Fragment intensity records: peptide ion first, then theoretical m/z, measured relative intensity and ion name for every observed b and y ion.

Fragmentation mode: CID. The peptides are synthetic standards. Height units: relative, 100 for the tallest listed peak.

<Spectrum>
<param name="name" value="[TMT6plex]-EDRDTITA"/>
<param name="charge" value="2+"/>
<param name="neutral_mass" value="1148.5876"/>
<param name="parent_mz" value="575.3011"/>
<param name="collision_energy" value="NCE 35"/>
<mz>191.1026 359.2128 373.1875 396.1983 405.2344 423.7114 474.2397 480.2534 520.2613 530.7772 630.3409 676.3624 745.3678 791.3893 846.4155 959.4995</mz>
<rel>9.0 14.0 100.0 2.0 2.0 29.0 53.0 26.0 6.0 50.0 4.0 44.0 8.0 18.0 5.0 10.0</rel>
<ann>"y2+" "b1+" "b4++" "y7++" "y4+" "b5++" "b2+" "b6++" "y5+" "b7++" "b3+" "y6+" "b4+" "y7+" "b5+" "b6+"</ann>
</Spectrum>

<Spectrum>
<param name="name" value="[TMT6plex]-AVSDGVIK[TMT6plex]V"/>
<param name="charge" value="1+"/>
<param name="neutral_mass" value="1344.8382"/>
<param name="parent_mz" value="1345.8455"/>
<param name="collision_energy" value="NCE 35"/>
<mz>400.2757 475.3441 487.3078 588.4282 602.3347 659.3562 687.4966 744.5181 758.4246 859.5450 871.5087 946.5771 1045.6455 1228.7666</mz>
<rel>2.0 13.0 2.0 24.0 35.0 12.0 2.0 89.0 27.0 6.0 31.0 20.0 16.0 100.0</rel>
<ann>"b2+" "y2+" "b3+" "y3+" "b4+" "b5+" "y4+" "y5+" "b6+" "y6+" "b7+" "y7+" "y8+" "b8+"</ann>
</Spectrum>

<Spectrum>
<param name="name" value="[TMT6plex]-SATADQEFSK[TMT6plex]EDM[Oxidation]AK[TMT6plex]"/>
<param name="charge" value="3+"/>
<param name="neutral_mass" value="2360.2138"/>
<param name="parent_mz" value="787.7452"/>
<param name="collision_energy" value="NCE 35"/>
<mz>594.3483 675.3511 803.4097 826.9302 843.9423 884.4437 932.4523</mz>
<rel>40.0 100.0 20.0 20.0 60.0 100.0 20.0</rel>
<ann>"y3+" "b5+" "b6+" "b11++" "y10++" "b12++" "b7+"</ann>
</Spectrum>

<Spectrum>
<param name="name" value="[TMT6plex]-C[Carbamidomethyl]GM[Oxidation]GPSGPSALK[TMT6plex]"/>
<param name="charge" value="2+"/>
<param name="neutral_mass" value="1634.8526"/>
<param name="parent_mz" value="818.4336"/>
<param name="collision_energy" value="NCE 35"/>
<mz>376.2757 390.2009 444.7712 447.2223 489.3598 493.2976 521.8083 560.3969 594.2577 595.3260 623.8368 647.4290 651.2792 744.4817 748.3320 801.5032 835.3640 888.5352 892.3854 985.5880 989.4382 1042.6094 1076.4702 1147.5073 1189.6448 1246.6663 1260.5914</mz>
<rel>100.0 44.0 4.0 32.0 56.0 2.0 4.0 38.0 26.0 5.0 5.0 9.0 24.0 95.0 3.0 71.0 17.0 14.0 29.0 76.0 2.0 96.0 13.0 28.0 7.0 21.0 48.0</rel>
<ann>"y1+" "b1+" "y7++" "b2+" "y2+" "y8++" "y9++" "y3+" "b3+" "y10++" "y11++" "y4+" "b4+" "y5+" "b5+" "y6+" "b6+" "y7+" "b7+" "y8+" "b8+" "y9+" "b9+" "b10+" "y10+" "y11+" "b11+"</ann>
</Spectrum>

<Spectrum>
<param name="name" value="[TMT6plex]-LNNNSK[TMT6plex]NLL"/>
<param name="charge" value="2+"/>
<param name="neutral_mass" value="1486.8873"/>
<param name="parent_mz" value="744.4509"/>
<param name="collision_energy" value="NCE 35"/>
<mz>343.2543 457.2972 565.3401 571.3401 573.3275 622.3616 678.9036 685.3831 716.4868 772.4151 803.5188 917.5618 1031.6046 1129.6730 1145.6476</mz>
<rel>15.0 8.0 20.0 10.0 7.0 100.0 93.0 12.0 8.0 6.0 13.0 12.0 13.0 2.0 41.0</rel>
<ann>"b1+" "b2+" "b6++" "b3+" "y8++" "b7++" "b8++" "b4+" "y4+" "b5+" "y5+" "y6+" "y7+" "b6+" "y8+"</ann>
</Spectrum>

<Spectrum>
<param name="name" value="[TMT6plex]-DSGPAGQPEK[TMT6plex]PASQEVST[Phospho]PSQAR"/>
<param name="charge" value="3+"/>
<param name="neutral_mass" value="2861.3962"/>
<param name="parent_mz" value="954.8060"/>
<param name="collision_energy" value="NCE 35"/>
<mz>345.1971 374.2146 432.2292 461.2467 489.2506 558.2994 586.3034 657.3405 713.3906 714.3620 719.3221 739.3134 761.9169 797.4355 826.3455 840.9515 842.4205 897.9510 904.9808 925.4139 939.4733 962.4724 969.5021 1010.9987 1019.0363 1054.4564 1062.5522 1068.5159 1139.0574 1153.0593 1187.5837 1201.5857 1216.0945 1259.6105 1269.5471 1309.1310 1340.5842 1344.6495 1425.7738 1437.6370</mz>
<rel>10.0 2.0 4.0 2.0 4.0 100.0 2.0 6.0 52.0 8.0 1.0 2.0 3.0 12.0 6.0 10.0 32.0 12.0 72.0 9.0 2.0 4.0 28.0 10.0 25.0 4.0 10.0 15.0 4.0 3.0 3.0 8.0 1.0 10.0 3.0 7.0 3.0 5.0 6.0 7.0</rel>
<ann>"b1+" "y3+" "b2+" "y4+" "b3+" "y5+" "b4+" "b5+" "b10++" "b6+" "y13++" "y6+" "b11++" "b12++" "y7+" "b13++" "b7+" "y14++" "b14++" "y8+" "b8+" "y15++" "b15++" "y16++" "b16++" "y9+" "b17++" "b9+" "y19++" "b18++" "y20++" "b19++" "y21++" "y22++" "y11+" "b21++" "y12+" "b22++" "b10+" "y13+"</ann>
</Spectrum>

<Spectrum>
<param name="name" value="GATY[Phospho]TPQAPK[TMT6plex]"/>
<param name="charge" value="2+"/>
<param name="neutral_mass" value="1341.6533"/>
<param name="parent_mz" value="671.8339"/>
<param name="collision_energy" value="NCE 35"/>
<mz>230.1135 376.2757 385.2421 435.7660 473.3285 544.3656 557.2808 574.1909 607.8046 643.3232 769.4769 799.3022 870.5247 967.3921 1113.5543</mz>
<rel>2.0 8.0 6.0 5.0 100.0 28.0 16.0 18.0 5.0 3.0 90.0 13.0 60.0 2.0 1.0</rel>
<ann>"b3+" "y1+" "y5++" "y6++" "y2+" "y3+" "y7++" "b5+" "y8++" "y9++" "y5+" "b7+" "y6+" "b9+" "y7+"</ann>
</Spectrum>

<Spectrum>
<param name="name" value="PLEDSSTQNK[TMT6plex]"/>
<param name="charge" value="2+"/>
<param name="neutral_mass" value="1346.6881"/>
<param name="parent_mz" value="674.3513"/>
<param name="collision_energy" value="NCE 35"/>
<mz>211.1441 340.1867 376.2757 455.2137 490.3187 504.7616 542.2457 569.2829 618.3773 625.8250 629.2777 719.4249 730.3254 806.4570 858.3840 893.4890 972.4269 1008.5159 1137.5585 1250.6426</mz>
<rel>8.7 30.4 45.7 63.0 100.0 2.2 37.0 26.1 73.9 30.4 65.2 47.8 15.2 56.5 19.6 71.7 19.6 41.3 30.4 2.2</rel>
<ann>"b2+" "b3+" "y1+" "b4+" "y2+" "y7++" "b5+" "y8++" "y3+" "y9++" "b6+" "y4+" "b7+" "y5+" "b8+" "y6+" "b9+" "y7+" "y8+" "y9+"</ann>
</Spectrum>

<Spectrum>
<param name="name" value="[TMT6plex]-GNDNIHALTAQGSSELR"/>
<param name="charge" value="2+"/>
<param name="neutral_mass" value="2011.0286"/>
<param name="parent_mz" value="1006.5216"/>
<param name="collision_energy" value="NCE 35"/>
<mz>288.2030 401.2346 504.2776 516.2615 532.7880 566.8015 591.3097 630.3044 648.3311 682.8596 743.3885 748.8944 776.3897 798.4024 847.4268 863.4294 880.4474 919.4657 948.4745 951.4846 1061.5586 1064.5686 1132.5957 1165.6163 1236.6534 1269.6545 1364.7120 1382.7386 1421.7334 1496.7816 1595.7975 1724.8401 1725.8514 1837.9242</mz>
<rel>2.0 5.0 3.0 100.0 5.0 2.0 4.0 45.0 13.0 4.0 34.0 1.0 13.0 2.0 21.0 9.0 40.0 9.0 31.0 37.0 26.0 21.0 35.0 4.0 5.0 29.0 3.0 7.0 3.0 24.0 4.0 2.0 15.0 5.0</rel>
<ann>"y2+" "b2+" "y4+" "b3+" "b8++" "y11++" "y5+" "b4+" "y6+" "b11++" "b5+" "y14++" "y7+" "b14++" "y8+" "y16++" "b6+" "b16++" "y9+" "b7+" "y10+" "b8+" "y11+" "b9+" "b10+" "y12+" "b11+" "y13+" "b12+" "y14+" "b14+" "b15+" "y16+" "b16+"</ann>
</Spectrum>

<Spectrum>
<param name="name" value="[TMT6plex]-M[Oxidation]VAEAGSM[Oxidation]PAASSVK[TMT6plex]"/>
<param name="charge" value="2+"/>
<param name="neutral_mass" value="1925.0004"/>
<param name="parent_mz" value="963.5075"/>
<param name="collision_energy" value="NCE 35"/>
<mz>376.2757 377.2056 444.7712 475.3441 476.2740 547.3112 562.3762 625.8342 649.4082 676.3537 690.3555 720.4453 747.3909 791.4824 804.4123 888.5352 891.4443 1035.5706 1038.4797 1122.6027 1135.5325 1179.6241 1206.5696 1250.6613 1277.6067 1364.6388 1379.7039 1450.7410 1451.6708 1549.8093 1550.7393</mz>
<rel>33.3 5.9 2.0 11.8 13.7 7.8 11.8 2.0 23.5 31.4 7.8 13.7 29.4 7.8 7.8 100.0 19.6 9.8 29.4 7.8 3.9 23.5 3.9 23.5 7.8 9.8 13.7 7.8 5.9 5.9 15.7</rel>
<ann>"y1+" "b1+" "y7++" "y2+" "b2+" "b3+" "y3+" "y11++" "y4+" "b4+" "y12++" "y5+" "b5+" "y6+" "b6+" "y7+" "b7+" "y8+" "b8+" "y9+" "b9+" "y10+" "b10+" "y11+" "b11+" "b12+" "y12+" "y13+" "b13+" "y14+" "b14+"</ann>
</Spectrum>

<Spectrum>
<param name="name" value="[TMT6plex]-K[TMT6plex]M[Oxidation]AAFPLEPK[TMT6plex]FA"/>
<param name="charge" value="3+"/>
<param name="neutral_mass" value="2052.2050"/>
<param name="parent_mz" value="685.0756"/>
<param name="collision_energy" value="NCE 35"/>
<mz>403.2539 438.7725 467.2840 512.3067 515.8104 589.3445 617.3751 691.4340 820.4766 876.5377 933.5607 1023.6061 1030.6134 1177.6819</mz>
<rel>9.1 45.5 9.1 72.7 27.3 9.1 45.5 100.0 27.3 9.1 9.1 27.3 81.8 9.1</rel>
<ann>"b3++" "b4++" "y6++" "b5++" "y7++" "y8++" "b7++" "y4+" "y5+" "b4+" "y6+" "b5+" "y7+" "y8+"</ann>
</Spectrum>

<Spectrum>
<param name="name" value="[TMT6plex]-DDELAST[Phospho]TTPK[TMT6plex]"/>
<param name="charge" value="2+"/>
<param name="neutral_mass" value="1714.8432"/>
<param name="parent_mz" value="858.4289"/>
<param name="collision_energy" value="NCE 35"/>
<mz>345.1971 376.2757 460.2241 472.2386 473.3285 574.3762 589.2667 675.4238 702.3508 773.3879 860.4199 943.4699 1014.5070 1127.5911 1142.4816 1243.5293 1256.6337 1340.5820 1371.6606</mz>
<rel>12.0 12.0 34.0 2.0 100.0 15.0 17.0 62.0 20.0 36.0 2.0 59.0 6.0 17.0 2.0 7.0 5.0 1.0 5.0</rel>
<ann>"b1+" "y1+" "b2+" "y6++" "y2+" "y3+" "b3+" "y4+" "b4+" "b5+" "b6+" "y6+" "y7+" "y8+" "b8+" "b9+" "y9+" "b10+" "y10+"</ann>
</Spectrum>